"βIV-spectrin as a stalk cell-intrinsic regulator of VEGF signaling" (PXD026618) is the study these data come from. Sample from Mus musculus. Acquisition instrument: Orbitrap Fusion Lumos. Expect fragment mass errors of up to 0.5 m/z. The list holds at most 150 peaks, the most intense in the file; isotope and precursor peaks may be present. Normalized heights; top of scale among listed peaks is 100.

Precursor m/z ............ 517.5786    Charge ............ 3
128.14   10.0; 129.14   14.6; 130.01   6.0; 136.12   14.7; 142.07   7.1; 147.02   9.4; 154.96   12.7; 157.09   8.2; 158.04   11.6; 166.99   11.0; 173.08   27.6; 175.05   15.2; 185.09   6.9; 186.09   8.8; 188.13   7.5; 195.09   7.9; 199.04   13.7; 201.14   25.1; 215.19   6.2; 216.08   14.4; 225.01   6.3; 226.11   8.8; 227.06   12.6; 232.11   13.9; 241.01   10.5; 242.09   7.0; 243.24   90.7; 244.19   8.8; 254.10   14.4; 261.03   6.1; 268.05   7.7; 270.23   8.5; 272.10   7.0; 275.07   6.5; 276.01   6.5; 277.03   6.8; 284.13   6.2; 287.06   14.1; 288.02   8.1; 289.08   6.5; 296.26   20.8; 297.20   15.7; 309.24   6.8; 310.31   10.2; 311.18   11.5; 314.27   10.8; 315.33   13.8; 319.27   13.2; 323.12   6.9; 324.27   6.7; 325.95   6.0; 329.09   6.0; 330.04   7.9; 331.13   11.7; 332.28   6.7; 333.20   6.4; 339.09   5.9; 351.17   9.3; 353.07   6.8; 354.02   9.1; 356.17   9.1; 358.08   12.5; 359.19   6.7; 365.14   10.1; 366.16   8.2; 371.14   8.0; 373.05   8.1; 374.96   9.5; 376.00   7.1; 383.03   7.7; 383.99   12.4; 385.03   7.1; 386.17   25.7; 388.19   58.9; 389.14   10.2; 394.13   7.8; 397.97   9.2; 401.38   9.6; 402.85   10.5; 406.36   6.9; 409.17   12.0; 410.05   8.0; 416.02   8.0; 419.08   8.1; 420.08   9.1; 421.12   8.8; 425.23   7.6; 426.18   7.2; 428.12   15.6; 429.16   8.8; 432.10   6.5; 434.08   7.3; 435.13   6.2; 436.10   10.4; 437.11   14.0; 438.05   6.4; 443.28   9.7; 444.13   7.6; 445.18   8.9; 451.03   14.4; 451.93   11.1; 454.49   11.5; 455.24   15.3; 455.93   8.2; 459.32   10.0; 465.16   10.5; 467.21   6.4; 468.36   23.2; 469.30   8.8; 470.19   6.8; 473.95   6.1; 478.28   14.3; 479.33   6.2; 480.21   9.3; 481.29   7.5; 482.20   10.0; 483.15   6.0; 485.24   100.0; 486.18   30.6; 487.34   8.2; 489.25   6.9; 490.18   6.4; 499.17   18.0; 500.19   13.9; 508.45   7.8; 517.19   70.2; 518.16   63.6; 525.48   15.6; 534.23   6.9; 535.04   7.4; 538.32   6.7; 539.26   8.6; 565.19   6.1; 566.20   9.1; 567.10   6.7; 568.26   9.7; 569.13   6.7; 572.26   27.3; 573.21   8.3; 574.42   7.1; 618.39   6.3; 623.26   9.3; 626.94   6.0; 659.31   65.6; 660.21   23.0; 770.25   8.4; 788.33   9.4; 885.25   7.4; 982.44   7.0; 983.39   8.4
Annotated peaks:
mz,ion
243.24,y5^2
659.31,y7
388.19,y4
173.08,a2
572.26,y6
386.17,b4
201.14,b2
499.17,b5
175.05,y1
232.11,y2
331.13,y3
158.04,y1-NH3 or b3^2
389.14,y4 isotope
482.20,b5-NH3
443.28,y9^2
568.26,b6-H3PO4
788.33,y8
573.21,y6 isotope
157.09,y1-H2O
371.14,y4-NH3
467.21,y5-H2O
Suggested sequence: VTNAIS[+79.9663]PESSPGVGR 99%
Modified residues: phosphorylation on S6
Monoisotopic mass: 1549.7138 Da
Mass error: +0.1 ppm
Share of listed intensity explained: 25%
Protein: Pericentriolar material 1 protein (Pcm1, Q9R0L6)
Position in protein: 60-74
Species: Mus musculus
Neutral mass: 1549.714 Da